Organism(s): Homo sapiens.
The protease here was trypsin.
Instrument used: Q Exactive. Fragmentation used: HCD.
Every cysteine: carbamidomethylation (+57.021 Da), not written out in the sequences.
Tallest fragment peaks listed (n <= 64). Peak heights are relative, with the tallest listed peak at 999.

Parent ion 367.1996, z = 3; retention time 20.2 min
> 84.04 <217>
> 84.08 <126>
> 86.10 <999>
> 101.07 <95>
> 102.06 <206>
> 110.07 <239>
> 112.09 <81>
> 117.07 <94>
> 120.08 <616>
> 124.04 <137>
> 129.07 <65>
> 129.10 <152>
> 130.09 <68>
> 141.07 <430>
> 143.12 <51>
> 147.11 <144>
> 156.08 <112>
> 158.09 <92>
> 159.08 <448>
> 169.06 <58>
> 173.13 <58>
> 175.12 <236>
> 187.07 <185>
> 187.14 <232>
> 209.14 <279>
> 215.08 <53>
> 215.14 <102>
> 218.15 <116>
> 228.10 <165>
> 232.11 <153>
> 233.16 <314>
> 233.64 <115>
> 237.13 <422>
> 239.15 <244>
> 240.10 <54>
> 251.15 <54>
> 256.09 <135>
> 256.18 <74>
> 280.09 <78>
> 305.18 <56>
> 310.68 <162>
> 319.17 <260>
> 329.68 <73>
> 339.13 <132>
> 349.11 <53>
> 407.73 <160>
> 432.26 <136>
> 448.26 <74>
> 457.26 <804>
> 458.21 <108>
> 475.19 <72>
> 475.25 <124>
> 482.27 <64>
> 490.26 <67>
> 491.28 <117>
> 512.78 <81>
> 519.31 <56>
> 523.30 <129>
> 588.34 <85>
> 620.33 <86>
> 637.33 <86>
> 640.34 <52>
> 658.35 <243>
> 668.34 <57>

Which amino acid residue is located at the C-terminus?
It is arginine (R).

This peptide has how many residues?
Residues: 10.

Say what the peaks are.
84.04	imm. E-H2O
86.10	imm. L/I
102.06	imm. E
112.09	imm. R-NH3
158.09	y(1)-NH3
159.08	a(2)
169.06	b(2)-H2O
175.12	y(1)
187.07	b(2)
319.17	y(3)
329.68	y(6)++
407.73	y(7)++
432.26	y(4)
448.26	y(8)-H2O++
457.26	y(8)++
482.27	internal EVRP
512.78	y(9)-H2O++
640.34	y(6)-H2O
658.35	y(6)
668.34	b(6)

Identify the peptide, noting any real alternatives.
GEVRPELGSR
Probability correct: 99%